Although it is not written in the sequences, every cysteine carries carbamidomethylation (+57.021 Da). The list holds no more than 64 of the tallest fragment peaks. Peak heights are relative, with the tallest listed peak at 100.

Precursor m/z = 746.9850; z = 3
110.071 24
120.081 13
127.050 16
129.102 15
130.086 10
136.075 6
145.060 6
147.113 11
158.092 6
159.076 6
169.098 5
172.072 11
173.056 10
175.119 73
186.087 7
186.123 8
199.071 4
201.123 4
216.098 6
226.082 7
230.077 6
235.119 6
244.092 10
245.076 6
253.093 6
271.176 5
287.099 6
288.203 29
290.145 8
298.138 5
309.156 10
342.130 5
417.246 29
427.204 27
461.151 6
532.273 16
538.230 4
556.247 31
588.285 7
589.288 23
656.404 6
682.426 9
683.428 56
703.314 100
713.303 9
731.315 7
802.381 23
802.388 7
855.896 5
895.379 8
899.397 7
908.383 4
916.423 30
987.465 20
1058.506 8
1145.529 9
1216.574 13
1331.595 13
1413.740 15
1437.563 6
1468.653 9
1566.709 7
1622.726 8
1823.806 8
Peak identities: 110.07 is imm H, 120.08 is imm F, 145.06 is a2, 158.09 is y1-NH3, 159.08 is internal AS, 173.06 is b2, 175.12 is y1, 186.09 is internal AN, 216.10 is internal NE-CO, 226.08 is internal NE-H2O, 230.08 is internal DN, 235.12 is internal PH, 244.09 is internal NE, 253.09 is internal HD, 287.10 is b3, 290.15 is y2, 427.20 is y3, 538.23 is y4-H2O, 556.25 is y4, 703.31 is y5, 802.38 is y6, 899.40 is y7-NH3, 916.42 is y7, 987.47 is y8, 1058.51 is y9, 1145.53 is y10, 1216.57 is y11, 1331.60 is y12, 1437.56 is b15, 1468.65 is y13, 1622.73 is y15, 1823.81 is y17
Proposed sequence: GDNENSGPHDASAANVFEHDR (confidence 99%)
Precursor error: +0.4 ppm
Share of listed intensity explained: 59%
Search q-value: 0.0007
Precursor neutral mass: 2237.933 Da
Order not shown by the fragments: G1-D2, N5-S6, G7-P8

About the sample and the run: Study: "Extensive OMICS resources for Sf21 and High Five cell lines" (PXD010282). The study covers Spodoptera frugiperda and Trichoplusia ni. Experimental condition: strain: Sf21; material: cells; extract: tryptic peptides, high pH reversed-phase prefractionated; method: MaxQuant Andromeda peak list, HCD FTMS. The protease used was trypsin. Fragment m/z values are singly charged equivalents where a charge could be assigned, and as recorded otherwise.